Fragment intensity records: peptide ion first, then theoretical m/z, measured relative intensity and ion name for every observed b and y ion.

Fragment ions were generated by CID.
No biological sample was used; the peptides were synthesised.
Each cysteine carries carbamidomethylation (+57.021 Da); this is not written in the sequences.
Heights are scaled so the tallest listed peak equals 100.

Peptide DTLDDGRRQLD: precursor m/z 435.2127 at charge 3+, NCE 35
134.045 | 2 (y1)
217.082 | 15 (b2)
247.129 | 1 (y2)
266.148 | 1 (y4^2+)
330.166 | 2 (b3)
344.198 | 1 (y5^2+)
372.709 | 30 (y6^2+)
375.187 | 1 (y3)
430.223 | 3 (y7^2+)
445.193 | 1 (b4)
465.225 | 1 (b8^2+)
487.736 | 68 (y8^2+)
531.289 | 3 (y4)
544.278 | 100 (y9^2+)
560.220 | 2 (b5)
585.797 | 9 (b10^2+)
594.802 | 7 (y10^2+)
617.241 | 1 (b6)
687.390 | 1 (y5)
744.411 | 1 (y6)
773.342 | 1 (b7)
929.444 | 1 (b8)

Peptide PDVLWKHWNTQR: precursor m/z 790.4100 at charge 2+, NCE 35
303.178 | 1 (y2)
312.155 | 13 (b3)
370.211 | 1 (b6^2+)
404.225 | 3 (y3)
421.207 | 2 (y6^2+)
425.239 | 10 (b4)
438.740 | 1 (b7^2+)
485.254 | 2 (y7^2+)
518.268 | 11 (y4)
578.294 | 8 (y8^2+)
611.319 | 18 (b5)
634.836 | 8 (y9^2+)
639.325 | 1 (b10^2+)
684.370 | 48 (y10^2+)
703.354 | 1 (b11^2+)
704.347 | 33 (y5)
739.414 | 12 (b6)
741.884 | 4 (y11^2+)
841.406 | 100 (y6)
876.473 | 1 (b7)
969.501 | 40 (y7)
1062.552 | 6 (b8)
1155.581 | 25 (y8)
1176.595 | 2 (b9)
1268.665 | 4 (y9)
1277.643 | 1 (b10)
1367.733 | 1 (y10)
1405.701 | 3 (b11)
1482.760 | 1 (y11)

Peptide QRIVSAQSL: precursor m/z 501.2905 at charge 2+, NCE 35
219.134 | 53 (y2)
249.163 | 1 (b4^2+)
285.167 | 9 (b2)
292.679 | 1 (b5^2+)
328.198 | 1 (b6^2+)
347.193 | 16 (y3)
392.227 | 27 (b7^2+)
398.251 | 15 (b3)
418.230 | 16 (y4)
435.743 | 100 (b8^2+)
437.261 | 1 (y8^2+)
497.319 | 3 (b4)
505.262 | 1 (y5)
584.352 | 14 (b5)
604.330 | 6 (y6)
655.389 | 27 (b6)
717.414 | 8 (y7)
783.447 | 91 (b7)
870.479 | 9 (b8)
873.515 | 1 (y8)

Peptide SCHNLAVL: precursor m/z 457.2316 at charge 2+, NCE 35
132.102 | 4 (y1)
231.170 | 15 (y2)
248.070 | 1 (b2)
302.207 | 2 (y3)
333.700 | 2 (y6^2+)
342.150 | 5 (b6^2+)
385.129 | 1 (b3)
391.684 | 100 (b7^2+)
415.292 | 1 (y4)
499.172 | 1 (b4)
529.334 | 1 (y5)
612.256 | 6 (b5)
666.393 | 2 (y6)
683.293 | 35 (b6)
782.361 | 44 (b7)

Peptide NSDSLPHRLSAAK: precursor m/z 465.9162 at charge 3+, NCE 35
145.097 | 1 (y3^2+)
147.113 | 26 (y1)
202.082 | 1 (b2)
245.155 | 3 (y5^2+)
289.187 | 1 (y3)
323.206 | 26 (y6^2+)
376.172 | 62 (b7^2+)
376.219 | 62 (y4)
404.141 | 4 (b4)
440.262 | 40 (y8^2+)
454.223 | 100 (b8^2+)
489.303 | 5 (y5)
517.225 | 60 (b5)
540.320 | 5 (y10^2+)
554.281 | 7 (b10^2+)
589.799 | 69 (b11^2+)
597.833 | 24 (y11^2+)
614.278 | 4 (b6)
625.318 | 78 (b12^2+)
641.349 | 3 (y12^2+)
645.404 | 32 (y6)
751.337 | 62 (b7)
782.463 | 2 (y7)
879.516 | 1 (y8)
907.438 | 1 (b8)
992.600 | 1 (y9)